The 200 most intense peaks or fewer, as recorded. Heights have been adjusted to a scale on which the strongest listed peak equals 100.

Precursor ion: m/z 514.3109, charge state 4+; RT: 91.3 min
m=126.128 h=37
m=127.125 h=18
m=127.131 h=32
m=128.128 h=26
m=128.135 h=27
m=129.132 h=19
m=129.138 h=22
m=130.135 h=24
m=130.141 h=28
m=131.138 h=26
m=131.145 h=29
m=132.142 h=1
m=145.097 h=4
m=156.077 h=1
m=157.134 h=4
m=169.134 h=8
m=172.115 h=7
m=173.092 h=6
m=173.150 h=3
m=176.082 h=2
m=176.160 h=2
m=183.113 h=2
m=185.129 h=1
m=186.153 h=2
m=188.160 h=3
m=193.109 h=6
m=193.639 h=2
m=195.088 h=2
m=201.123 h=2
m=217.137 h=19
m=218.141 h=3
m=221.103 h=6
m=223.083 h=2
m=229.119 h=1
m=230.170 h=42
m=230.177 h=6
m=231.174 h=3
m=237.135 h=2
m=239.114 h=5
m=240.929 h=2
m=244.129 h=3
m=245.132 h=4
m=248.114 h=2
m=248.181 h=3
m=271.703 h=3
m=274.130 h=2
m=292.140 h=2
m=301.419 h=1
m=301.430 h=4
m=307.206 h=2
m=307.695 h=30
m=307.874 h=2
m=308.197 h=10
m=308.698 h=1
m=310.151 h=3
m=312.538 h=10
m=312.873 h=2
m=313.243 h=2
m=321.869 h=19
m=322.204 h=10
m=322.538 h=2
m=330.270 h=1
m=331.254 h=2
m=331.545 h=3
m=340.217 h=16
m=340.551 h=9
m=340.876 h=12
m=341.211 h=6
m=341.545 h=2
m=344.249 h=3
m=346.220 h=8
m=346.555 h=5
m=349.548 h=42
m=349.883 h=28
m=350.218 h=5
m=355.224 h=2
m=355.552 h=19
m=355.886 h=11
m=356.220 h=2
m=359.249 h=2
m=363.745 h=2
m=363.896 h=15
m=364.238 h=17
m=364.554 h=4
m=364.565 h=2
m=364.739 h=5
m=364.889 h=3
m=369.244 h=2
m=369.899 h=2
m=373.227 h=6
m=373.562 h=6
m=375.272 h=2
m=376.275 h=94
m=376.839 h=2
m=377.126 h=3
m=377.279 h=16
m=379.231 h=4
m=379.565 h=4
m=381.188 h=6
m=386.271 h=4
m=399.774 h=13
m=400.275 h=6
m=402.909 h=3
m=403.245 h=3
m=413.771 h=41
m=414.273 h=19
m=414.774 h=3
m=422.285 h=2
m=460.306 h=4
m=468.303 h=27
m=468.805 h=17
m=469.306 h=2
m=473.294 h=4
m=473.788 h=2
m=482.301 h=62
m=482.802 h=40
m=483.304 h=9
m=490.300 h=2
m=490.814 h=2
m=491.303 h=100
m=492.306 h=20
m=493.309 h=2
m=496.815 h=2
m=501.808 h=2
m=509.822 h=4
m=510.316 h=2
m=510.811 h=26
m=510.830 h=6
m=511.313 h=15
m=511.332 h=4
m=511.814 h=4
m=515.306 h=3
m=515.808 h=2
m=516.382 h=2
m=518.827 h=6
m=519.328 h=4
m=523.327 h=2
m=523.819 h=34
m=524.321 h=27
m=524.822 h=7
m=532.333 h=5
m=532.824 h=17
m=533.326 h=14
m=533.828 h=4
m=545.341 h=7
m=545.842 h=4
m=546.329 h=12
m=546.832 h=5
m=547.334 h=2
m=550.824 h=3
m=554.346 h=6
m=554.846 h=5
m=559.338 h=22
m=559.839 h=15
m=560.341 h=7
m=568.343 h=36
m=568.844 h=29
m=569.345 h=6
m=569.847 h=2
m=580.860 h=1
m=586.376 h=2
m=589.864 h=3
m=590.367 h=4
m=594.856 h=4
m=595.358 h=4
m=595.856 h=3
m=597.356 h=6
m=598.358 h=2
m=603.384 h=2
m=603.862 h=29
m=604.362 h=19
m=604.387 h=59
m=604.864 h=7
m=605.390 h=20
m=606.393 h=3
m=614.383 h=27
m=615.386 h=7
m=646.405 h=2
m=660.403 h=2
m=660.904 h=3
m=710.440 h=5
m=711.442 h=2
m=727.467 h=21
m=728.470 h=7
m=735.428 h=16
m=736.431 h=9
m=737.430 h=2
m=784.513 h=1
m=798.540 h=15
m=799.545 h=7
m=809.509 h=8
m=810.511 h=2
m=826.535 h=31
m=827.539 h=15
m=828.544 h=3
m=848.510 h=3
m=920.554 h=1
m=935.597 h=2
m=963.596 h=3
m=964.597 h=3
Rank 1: [TMT6plex]-RLDLVHTAALMLDK[TMT6plex] - 99%
PTMs: a TMT 6/10/11-plex tag on the N-terminus and a TMT 6/10/11-plex tag on K14 | Calculated mass: 2053.2124 Da | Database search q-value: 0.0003 | Protein: U5 small nuclear ribonucleoprotein 200 kDa helicase (Snrnp200, Q6P4T2) | Residues: 953-966
Explained peaks:
126.128: reporter ion
127.125: reporter ion
127.131: reporter ion
128.128: reporter ion
128.135: reporter ion
129.132: reporter ion
129.138: reporter ion
130.135: reporter ion
130.141: reporter ion
131.138: reporter ion
131.145: reporter ion
132.142: reporter ion iso1
145.097: internal-TA-CO
157.134: internal-AL-CO
173.092: internal-TA
185.129: internal-AL
193.639: b_1^2
201.123: internal-LD-CO
217.137: internal-LM-CO
218.141: internal-LM-CO iso1
221.103: internal-HT-H2O
229.119: internal-LD
230.170: intact tag
231.174: intact tag iso1
237.135: internal-VH
239.114: internal-HT
244.129: internal-TAA
245.132: internal-LM
292.140: internal-HTA-H2O
307.695: b_3^2
308.197: b_3^2 iso1
308.698: b_3^2 iso2
310.151: internal-HTA
321.869: b_6^3
322.204: b_6^3 iso1
322.538: b_6^3 iso2
350.218: internal-LVH
355.552: b_7^3
355.886: b_7^3 iso1
356.220: b_7^3 iso2
359.249: y_1-NH3
364.238: b_4^2
364.739: b_4^2 iso1
376.275: y_1
377.279: y_1 iso1
379.231: b_8^3
379.565: b_8^3 iso1
381.188: internal-HTAA
386.271: b_1
402.909: b_9^3
403.245: b_9^3 iso1
413.771: b_5^2
414.273: b_5^2 iso1
414.774: b_5^2 iso2
473.294: y_2-H2O
473.788: b_6-NH3^2
482.301: b_6^2
482.802: b_6^2 iso1
483.304: b_6^2 iso2
491.303: y_2
492.306: y_2 iso1
493.309: y_2 iso2
523.819: b_7-H2O^2
524.321: b_7-H2O^2 iso1
524.822: b_7-H2O^2 iso2
532.824: b_7^2
533.326: b_7^2 iso1
533.828: b_7^2 iso2
559.338: b_8-H2O^2
559.839: b_8-H2O^2 iso1
560.341: b_8-H2O^2 iso2
568.343: b_8^2
568.844: b_8^2 iso1
569.345: b_8^2 iso2
569.847: b_8^2 iso3
586.376: y_3-H2O
594.856: b_9-H2O^2
595.358: b_9-H2O^2 iso1
595.856: b_9-H2O^2 iso2
597.356: b_3-NH3
598.358: b_3-NH3 iso1
603.862: b_9^2
604.362: b_9^2 iso1
604.387: y_3
604.864: b_9^2 iso2
605.390: y_3 iso1
606.393: y_3 iso2
614.383: b_3
615.386: b_3 iso1
660.403: b_10^2
660.904: b_10^2 iso1
710.440: b_4-NH3
711.442: b_4-NH3 iso1
727.467: b_4
728.470: b_4 iso1
735.428: y_4
736.431: y_4 iso1
737.430: y_4 iso2
798.540: a_5
799.545: a_5 iso1
809.509: b_5-NH3
810.511: b_5-NH3 iso1
826.535: b_5
827.539: b_5 iso1
828.544: b_5 iso2
848.510: y_5
935.597: a_6
963.596: b_6
964.597: b_6 iso1

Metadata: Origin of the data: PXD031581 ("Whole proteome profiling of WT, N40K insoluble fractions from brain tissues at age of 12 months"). Taxonomy: Mus musculus. Proteins were cut into peptides with trypsin. The measurements used Q Exactive HF as the mass spectrometer and HCD for fragmentation.